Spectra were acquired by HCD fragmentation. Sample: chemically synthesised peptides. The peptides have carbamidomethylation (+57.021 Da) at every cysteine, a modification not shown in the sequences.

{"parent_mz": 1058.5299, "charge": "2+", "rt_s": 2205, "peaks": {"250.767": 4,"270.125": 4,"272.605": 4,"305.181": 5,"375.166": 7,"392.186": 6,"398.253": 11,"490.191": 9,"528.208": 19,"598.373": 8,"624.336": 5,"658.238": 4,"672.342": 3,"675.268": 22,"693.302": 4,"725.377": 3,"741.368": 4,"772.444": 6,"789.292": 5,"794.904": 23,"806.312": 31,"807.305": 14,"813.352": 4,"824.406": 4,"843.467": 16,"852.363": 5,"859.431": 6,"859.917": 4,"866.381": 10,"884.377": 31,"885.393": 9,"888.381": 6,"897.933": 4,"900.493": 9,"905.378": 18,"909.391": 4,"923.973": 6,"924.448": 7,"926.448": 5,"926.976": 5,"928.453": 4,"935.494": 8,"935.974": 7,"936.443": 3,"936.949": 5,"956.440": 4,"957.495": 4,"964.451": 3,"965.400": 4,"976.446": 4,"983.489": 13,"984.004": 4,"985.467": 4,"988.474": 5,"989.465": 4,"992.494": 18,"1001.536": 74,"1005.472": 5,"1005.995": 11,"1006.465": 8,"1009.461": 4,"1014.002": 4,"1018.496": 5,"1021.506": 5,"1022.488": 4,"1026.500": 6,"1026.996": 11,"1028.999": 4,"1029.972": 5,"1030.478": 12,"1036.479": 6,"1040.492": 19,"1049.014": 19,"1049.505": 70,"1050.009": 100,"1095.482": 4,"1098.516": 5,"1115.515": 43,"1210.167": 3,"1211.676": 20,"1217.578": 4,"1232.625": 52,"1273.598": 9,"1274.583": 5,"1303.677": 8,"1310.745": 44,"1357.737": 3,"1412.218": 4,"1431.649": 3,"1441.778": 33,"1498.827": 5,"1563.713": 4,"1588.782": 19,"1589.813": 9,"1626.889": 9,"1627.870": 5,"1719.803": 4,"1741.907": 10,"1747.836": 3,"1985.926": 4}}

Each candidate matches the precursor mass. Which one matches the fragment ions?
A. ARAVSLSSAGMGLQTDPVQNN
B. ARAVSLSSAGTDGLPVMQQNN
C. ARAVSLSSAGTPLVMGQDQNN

Which one? C, ARAVSLSSAGTPLVMGQDQNN.

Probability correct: 99%
Interpreted peaks: 375.166 [y3]; 490.191 [y4]; 675.268 [y6]; 806.312 [y7]; 905.378 [y8]; 1115.515 [y10]; 1273.598 [y12]; 1431.649 [y14]; 398.253 [b4]; 598.373 [b6]; 772.444 [b8]; 843.467 [b9]; 900.493 [b10]; 1001.536 [b11]; 1211.676 [b13]; 1310.745 [b14]; 1441.778 [b15]; 1498.827 [b16]; 1626.889 [b17]; 1741.907 [b18]; 935.494 [b19++]; 992.494 [b20++]; 658.238 [y6-NH3]; 789.292 [y7-NH3]; 1014.002 [y20-H2O++]; 926.976 [b19-NH3++]; 983.489 [b20-H2O++]; 984.004 [b20-NH3++]; 1049.505 [parent-H2O++]; 1050.009 [parent-NH3++]